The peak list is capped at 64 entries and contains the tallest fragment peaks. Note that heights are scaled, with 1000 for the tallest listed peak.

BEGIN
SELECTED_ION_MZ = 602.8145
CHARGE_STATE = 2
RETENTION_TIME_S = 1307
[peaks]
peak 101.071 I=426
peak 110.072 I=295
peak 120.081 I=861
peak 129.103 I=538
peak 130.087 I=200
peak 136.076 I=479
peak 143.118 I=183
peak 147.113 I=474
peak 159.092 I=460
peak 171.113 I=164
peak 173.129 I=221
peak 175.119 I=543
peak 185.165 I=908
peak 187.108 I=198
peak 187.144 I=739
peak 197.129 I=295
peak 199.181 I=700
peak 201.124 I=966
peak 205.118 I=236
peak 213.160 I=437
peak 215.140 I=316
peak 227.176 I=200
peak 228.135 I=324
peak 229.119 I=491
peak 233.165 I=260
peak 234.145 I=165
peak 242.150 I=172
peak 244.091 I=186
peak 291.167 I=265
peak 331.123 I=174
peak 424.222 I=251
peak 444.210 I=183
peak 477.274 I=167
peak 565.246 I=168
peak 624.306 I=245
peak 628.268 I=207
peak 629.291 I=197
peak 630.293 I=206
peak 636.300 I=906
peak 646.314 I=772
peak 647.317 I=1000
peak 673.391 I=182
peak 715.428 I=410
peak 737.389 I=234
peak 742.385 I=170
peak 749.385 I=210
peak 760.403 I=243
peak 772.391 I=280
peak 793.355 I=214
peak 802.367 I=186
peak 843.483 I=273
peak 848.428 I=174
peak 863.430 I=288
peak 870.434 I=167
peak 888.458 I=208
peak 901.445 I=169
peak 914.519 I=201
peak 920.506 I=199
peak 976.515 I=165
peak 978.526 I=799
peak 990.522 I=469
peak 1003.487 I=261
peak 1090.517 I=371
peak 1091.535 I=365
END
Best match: DLLNIPDNYK [very strong]
Elemental formula: C54H85N13O18 | Theoretical neutral mass: 1203.6136 Da | Intensity explained: 22% | From protein: Phosphoserine aminotransferase (serC, Q9KSU7) | Residues whose order the peaks leave open: D1-L2, P6-D7, N8-Y9
Explained peaks:
ion	m/z
y1 +K	147.11
y3 +NY	424.22
y5 +PD	636.30
y6 +I	749.39
y7 +N	863.43
y8 +L	976.52
b2 +DL	229.12
y1-H2O	129.10
y1-NH3	130.09
a2	201.12
Imm-Y	136.08

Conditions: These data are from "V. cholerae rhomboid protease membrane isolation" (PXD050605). Species of origin: Vibrio cholerae O1 biovar El Tor str. N16961. Sample details: strain: N16961; material: membrane fraction; fraction: gel band 10. Proteolysis was carried out with trypsin. These spectra were measured on Orbitrap Fusion Lumos.